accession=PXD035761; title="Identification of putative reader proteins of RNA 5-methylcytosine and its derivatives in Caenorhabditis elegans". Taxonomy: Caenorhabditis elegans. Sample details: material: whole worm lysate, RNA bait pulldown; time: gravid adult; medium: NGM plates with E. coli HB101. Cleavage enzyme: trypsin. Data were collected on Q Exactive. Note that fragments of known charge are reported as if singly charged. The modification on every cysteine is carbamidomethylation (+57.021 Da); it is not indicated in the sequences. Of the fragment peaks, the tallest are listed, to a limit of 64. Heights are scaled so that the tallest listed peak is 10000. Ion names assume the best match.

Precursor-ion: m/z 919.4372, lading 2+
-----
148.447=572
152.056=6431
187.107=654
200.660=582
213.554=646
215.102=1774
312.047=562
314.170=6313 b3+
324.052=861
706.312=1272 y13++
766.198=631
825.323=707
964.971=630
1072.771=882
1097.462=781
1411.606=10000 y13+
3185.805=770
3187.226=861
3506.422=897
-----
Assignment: EALLHGEEDNVNSPSAR
Match confidence: 60%